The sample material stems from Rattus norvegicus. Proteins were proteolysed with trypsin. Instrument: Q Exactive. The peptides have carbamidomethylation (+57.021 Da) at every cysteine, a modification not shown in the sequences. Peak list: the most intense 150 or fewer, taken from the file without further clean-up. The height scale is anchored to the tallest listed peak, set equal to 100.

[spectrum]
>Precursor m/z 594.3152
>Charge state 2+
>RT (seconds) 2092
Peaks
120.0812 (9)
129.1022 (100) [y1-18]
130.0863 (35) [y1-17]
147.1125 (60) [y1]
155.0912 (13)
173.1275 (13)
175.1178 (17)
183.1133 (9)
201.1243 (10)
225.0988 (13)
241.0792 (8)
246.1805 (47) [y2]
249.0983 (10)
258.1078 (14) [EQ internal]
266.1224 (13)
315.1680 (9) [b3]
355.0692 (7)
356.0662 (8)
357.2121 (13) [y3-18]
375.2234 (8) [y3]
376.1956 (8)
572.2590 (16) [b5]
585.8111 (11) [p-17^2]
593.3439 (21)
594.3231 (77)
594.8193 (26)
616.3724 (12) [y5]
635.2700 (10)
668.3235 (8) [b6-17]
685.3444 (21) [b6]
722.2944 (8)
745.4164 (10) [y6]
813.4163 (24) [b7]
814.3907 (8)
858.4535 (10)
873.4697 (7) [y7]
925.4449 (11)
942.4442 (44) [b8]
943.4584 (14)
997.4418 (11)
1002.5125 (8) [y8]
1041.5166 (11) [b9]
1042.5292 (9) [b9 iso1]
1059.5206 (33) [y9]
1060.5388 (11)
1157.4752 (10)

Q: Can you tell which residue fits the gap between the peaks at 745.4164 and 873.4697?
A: The spacing of 128.0533 matches glutamine (Q), whose residue mass is 128.0586.

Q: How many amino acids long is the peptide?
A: Peptide length = 10 residues.

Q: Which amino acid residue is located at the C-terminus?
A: Lysine, i.e. K.

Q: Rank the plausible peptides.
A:
#1 KGEQELQEVK	99%

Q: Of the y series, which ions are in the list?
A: y1, y2, y3, y5, y6, y7, y8 and y9.

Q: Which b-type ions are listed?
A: b3, b5, b6, b7, b8 and b9.

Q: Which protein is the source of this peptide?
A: Amino acid transporter (Slc1a4, A6JQ21), residues 481 to 490.

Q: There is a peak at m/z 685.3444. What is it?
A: m/z: 685.3444 | Ion: b6 | Description: the first 6 residues (KGEQEL), charge 1+